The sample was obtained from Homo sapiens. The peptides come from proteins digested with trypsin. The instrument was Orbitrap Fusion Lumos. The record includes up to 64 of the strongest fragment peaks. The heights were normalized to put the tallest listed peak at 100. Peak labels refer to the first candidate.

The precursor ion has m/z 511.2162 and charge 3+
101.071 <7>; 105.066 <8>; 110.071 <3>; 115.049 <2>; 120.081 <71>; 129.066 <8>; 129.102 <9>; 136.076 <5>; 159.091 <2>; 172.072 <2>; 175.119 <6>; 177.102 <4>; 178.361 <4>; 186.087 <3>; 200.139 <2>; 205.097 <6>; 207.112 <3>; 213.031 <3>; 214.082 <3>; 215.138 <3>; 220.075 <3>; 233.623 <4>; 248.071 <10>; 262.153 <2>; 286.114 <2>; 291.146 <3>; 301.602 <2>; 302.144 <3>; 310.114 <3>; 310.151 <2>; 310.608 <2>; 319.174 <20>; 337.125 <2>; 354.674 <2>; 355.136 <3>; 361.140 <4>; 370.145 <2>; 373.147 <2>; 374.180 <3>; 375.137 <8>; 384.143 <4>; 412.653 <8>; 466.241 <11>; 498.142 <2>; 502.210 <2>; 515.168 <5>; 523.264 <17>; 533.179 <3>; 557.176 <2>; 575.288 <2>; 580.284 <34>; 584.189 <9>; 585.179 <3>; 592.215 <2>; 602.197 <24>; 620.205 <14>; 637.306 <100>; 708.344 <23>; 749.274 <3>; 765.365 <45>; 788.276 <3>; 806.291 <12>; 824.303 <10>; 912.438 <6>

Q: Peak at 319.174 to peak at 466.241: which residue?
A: Difference 147.067, in line with phenylalanine (F) (residue mass 147.068).

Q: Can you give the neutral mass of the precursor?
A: 1530.627 Da, which is the difference m/z − 1.00728 multiplied by 3.

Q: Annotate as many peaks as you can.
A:
GA-CO internal	101.071
GG internal	115.049
immonium F	120.081
GA internal	129.066
GGG internal	172.072
y(1)	175.119
FG-CO internal	177.102
GAG internal	186.087
FG internal	205.097
a(2)	220.075
y(4)(2+)	233.623
b(2)	248.071
y(2)	262.153
y(3)-NH3	302.144
y(7)-H2O(2+)	310.151
y(3)	319.174
y(8)(2+)	354.674
y(9)-H2O(2+)	374.180
y(4)	466.241
b(7)-H2O	515.168
y(5)	523.264
b(7)	533.179
y(6)	580.284
a(8)	592.215
b(8)-H2O	602.197
b(8)	620.205
y(7)	637.306
y(8)	708.344
b(9)-H2O	749.274
y(9)	765.365
b(10)-H2O	806.291
b(10)	824.303
y(10)	912.438

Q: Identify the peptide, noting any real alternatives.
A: SC(+57.02)GGGGGSFGAGGGFGSR
Probability: 99%

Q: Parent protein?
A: Keratin, type II cytoskeletal 1 (KRT1, P04264), residues 48 to 65.